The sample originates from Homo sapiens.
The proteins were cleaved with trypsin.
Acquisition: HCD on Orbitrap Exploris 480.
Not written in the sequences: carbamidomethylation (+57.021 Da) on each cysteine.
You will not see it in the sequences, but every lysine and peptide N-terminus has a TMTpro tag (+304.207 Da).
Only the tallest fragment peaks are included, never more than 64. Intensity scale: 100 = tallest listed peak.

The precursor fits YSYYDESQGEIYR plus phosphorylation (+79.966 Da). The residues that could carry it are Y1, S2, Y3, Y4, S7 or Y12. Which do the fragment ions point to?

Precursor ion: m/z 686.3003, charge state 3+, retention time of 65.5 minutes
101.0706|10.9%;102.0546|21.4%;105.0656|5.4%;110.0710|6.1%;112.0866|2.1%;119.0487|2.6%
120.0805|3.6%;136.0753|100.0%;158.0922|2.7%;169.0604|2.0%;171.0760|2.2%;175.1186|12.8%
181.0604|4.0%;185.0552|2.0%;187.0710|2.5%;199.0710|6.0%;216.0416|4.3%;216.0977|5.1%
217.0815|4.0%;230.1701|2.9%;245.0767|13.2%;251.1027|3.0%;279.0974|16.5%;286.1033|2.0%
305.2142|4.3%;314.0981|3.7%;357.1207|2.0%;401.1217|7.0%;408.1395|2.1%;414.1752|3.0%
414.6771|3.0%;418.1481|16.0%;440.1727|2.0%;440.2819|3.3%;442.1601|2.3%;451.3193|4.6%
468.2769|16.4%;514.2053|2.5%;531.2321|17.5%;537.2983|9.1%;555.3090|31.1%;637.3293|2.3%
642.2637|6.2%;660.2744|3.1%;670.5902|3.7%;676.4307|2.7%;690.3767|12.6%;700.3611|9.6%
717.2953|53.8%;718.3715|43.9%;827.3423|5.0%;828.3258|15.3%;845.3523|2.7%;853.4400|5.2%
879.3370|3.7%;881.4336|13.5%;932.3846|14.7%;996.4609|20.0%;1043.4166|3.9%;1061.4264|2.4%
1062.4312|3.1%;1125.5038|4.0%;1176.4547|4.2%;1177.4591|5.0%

Putting the modification on Y12 matches y2 at 418.1481, y3 at 531.2321 and y5 at 717.2953; putting it on S7 does not. Evidence: y3 at 531.2321, y5 at 717.2953 and b5 at 996.4609. Fits Y12. Does not fit Y4. Checked against y5 at 717.2953, b3 at 718.3715 and b5 at 996.4609: Y12 fits, no fit for Y3. The site is Y12, and the peptide is written YSYYDESQGEIY(ph)R.

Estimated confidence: 99%
Ion assignments: 136.0753 = immonium Y; 717.2953 = y5; 718.3715 = b3; 555.3090 = b2; 102.0546 = immonium E; 996.4609 = b5; 531.2321 = y3; 279.0974 = internal-YD; 468.2769 = b1; 418.1481 = y2; 828.3258 = y6-NH3; 932.3846 = y7; 881.4336 = b4; 245.0767 = internal-DE; 175.1186 = y1; 690.3767 = a3; 101.0706 = immonium Q; 700.3611 = b3-H2O; 537.2983 = b2-H2O; 401.1217 = y2-NH3; 642.2637 = y4-H2O; 199.0710 = internal-ES-H2O; 853.4400 = a4; 216.0977 = internal-SQ; 1177.4591 = y9 13C; 827.3423 = y6-H2O; 305.2142 = intact tag; 216.0416 = immonium Y(ph); 1176.4547 = y9; 217.0815 = internal-ES; 1125.5038 = b6; 1043.4166 = y8-H2O; 440.2819 = a1; 660.2744 = y4; 1062.4312 = y8 13C; 414.6771 = y6-H2O^2 13C; 414.1752 = y6-H2O^2; 251.1027 = internal-SY; 845.3523 = y6; 158.0922 = y1-NH3; 514.2053 = y3-NH3; 187.0710 = internal-GE; 1061.4264 = y8; 442.1601 = internal-YYD; 112.0866 = immonium R-NH3; 408.1395 = internal-YDE; 169.0604 = internal-GE-H2O; 357.1207 = internal-IY(ph)